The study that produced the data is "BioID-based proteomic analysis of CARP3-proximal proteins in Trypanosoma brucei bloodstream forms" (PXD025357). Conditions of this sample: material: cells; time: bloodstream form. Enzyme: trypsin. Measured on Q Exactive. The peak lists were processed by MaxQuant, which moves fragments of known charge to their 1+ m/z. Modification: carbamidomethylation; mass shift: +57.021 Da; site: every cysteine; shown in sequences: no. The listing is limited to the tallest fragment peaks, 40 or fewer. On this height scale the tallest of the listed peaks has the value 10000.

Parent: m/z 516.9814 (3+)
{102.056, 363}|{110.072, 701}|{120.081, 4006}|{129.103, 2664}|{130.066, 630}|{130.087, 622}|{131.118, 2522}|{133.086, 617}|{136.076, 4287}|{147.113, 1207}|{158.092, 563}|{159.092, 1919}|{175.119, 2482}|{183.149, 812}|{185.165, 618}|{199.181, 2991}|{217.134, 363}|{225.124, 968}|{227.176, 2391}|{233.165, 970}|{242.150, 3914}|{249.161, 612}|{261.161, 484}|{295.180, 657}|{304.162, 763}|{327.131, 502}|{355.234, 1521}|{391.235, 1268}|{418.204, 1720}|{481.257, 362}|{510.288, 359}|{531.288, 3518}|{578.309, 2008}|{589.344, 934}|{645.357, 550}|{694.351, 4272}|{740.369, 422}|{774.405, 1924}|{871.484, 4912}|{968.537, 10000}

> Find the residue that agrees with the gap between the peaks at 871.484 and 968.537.
Observed 97.053, residue mass 97.053, matched to proline (P).

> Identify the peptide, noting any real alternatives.
LQLIIPPFVHPFK
Confidence: 99%

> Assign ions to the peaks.
ion	m/z
imm H	110.072
imm F	120.081
y1-H2O	129.103
y1-NH3	130.087
y1	147.113
internal-LI-CO	199.181
b2-NH3	225.124
internal-LI	227.176
b2	242.150
b3	355.234
y3	391.235
internal-PFVH	481.257
internal-PPFVH	578.309
y10-NH3(2+)	589.344
y7	871.484
y8	968.537

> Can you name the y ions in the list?
y1, y3, y7 and y8.